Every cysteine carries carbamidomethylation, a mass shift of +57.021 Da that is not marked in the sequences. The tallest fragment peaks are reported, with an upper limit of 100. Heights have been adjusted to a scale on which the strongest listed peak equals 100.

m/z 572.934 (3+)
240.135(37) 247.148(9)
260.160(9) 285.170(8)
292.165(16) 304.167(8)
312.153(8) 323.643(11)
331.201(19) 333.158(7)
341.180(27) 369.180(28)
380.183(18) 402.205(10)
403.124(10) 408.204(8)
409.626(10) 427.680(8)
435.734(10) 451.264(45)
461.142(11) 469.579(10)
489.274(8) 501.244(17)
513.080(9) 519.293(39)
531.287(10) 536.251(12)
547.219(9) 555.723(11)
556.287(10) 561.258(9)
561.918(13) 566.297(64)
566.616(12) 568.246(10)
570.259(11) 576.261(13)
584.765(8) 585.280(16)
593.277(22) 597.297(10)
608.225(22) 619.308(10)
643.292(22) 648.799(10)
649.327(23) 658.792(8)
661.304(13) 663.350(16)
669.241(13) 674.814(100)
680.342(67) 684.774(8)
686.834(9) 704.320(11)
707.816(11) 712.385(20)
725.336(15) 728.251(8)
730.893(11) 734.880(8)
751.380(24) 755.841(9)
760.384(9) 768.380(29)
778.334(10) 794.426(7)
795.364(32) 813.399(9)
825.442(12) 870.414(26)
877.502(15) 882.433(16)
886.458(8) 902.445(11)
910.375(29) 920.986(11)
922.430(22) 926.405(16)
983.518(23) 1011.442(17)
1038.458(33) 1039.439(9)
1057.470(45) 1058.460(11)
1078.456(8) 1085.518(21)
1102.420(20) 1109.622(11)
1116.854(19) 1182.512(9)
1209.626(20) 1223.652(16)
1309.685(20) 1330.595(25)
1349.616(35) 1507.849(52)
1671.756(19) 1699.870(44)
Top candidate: GN(-17.03)ITYKFDDNDYLR (medium, 70%)
Precursor neutral mass: 1715.780 Da
Annotation:
674.814 y10^2
680.342 y5
566.297 y4
1057.470 y8
451.264 y3
240.135 a3
795.364 y6
910.375 y7
369.180 b4
341.180 a4
1330.595 y10-H2O
922.430 b8
593.277 y9^2
725.336 y11^2
576.261 b10^2
778.334 y6-NH3
1039.439 y8-H2O
584.765 y9-NH3^2

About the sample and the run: The biological material was derived from Flavobacterium johnsoniae. The digesting enzyme was trypsin. Spectra were acquired on timsTOF Pro.